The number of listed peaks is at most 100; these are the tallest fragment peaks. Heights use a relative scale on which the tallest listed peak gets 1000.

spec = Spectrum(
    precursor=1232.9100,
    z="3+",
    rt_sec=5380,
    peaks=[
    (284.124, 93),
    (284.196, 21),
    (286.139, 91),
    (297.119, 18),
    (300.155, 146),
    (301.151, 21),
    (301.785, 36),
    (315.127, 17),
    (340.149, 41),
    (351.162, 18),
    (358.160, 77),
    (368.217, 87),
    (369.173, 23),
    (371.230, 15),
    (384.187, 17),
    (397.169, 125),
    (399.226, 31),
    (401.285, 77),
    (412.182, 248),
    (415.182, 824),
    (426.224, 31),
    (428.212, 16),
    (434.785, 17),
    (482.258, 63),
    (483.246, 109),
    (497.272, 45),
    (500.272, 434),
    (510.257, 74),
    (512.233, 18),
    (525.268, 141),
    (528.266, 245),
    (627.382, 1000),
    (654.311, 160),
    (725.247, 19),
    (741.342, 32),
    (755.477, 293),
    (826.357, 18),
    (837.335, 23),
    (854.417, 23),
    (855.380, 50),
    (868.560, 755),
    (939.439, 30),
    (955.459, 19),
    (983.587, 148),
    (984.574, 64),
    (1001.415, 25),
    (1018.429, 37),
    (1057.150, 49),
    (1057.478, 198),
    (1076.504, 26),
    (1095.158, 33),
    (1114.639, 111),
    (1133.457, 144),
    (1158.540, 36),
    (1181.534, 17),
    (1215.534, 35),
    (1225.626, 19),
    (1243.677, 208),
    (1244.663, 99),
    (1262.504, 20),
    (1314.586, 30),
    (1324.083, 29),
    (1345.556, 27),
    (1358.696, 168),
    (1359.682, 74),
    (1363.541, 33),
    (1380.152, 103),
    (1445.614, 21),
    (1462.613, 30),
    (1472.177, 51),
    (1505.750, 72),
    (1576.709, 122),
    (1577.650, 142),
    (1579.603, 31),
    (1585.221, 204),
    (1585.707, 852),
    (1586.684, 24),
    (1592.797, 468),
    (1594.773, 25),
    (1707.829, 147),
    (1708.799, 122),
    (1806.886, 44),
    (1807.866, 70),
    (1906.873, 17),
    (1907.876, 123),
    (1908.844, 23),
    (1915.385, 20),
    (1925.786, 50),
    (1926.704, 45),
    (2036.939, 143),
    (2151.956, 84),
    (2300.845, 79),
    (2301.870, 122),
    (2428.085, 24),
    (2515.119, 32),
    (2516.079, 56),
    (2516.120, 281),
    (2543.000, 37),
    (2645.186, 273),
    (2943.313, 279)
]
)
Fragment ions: y3 +LLR = 401.29; y5 +PE = 627.38; y6 +K = 755.48; y7 +L = 868.56; y7^2 = 434.79; y8 +N(deam) = 983.59; y9 +M = 1114.64; y10 +E = 1243.68; y11 +D = 1358.70; y12 +F = 1505.75; y13 +S = 1592.80; y14 +D = 1707.83; y14^2 = 854.42; y15 +V = 1806.89; y18^2 +DET = 1076.50; y21 +SNY = 2516.12; y22 +E = 2645.19; y25 +GQI = 2943.31; y25^2 = 1472.18; y27^2 +PE = 1585.22; b3 +GLE = 300.16; b4 +D = 415.18; b5 +I = 528.27; b9 = 939.44; y22-17^2 = 1314.59; y27-17^2 = 1576.71; b4-18 = 397.17; b5-18 = 510.26; a5 = 500.27; internal-PEG = 284.12; internal-EGQ-18 = 297.12; internal-EGQ = 315.13; internal-LED-18 = 340.15; internal-LED = 358.16; internal-PEGQ = 412.18; internal-EGQI = 428.21; internal-PEGQI = 525.27; internal-PEGQIE = 654.31
Candidate: GLEDIPEGQIESNYDETVDSFDEMN(deam)LKPELLR
Assignment confidence: 0.99
Mods: deamidation on N25
Molecular formula: C159H246N38O61S
Calculated mass: 3695.7036 Da
Error: +1.2 ppm
Cleavages seen: 20 of 31
Order not fixed by the main ion series: G1-E3, P6-E7, G8-Q9, S12-Y14, D15-T17, P28-E29, L30-R32

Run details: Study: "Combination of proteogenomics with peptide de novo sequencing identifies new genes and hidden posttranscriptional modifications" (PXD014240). The sample was obtained from Sordaria macrospora. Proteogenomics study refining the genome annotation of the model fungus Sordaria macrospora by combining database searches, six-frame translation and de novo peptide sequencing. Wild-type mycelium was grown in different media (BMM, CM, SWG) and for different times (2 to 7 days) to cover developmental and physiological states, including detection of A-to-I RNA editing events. Sample conditions: strain: R19027 (wild type); genotype: wild type; genome: PRJNA391581; material: mycelium; time: 7 days; medium: BMM liquid medium; method: trypsin digestion, pH 8. The proteins underwent trypsin digestion.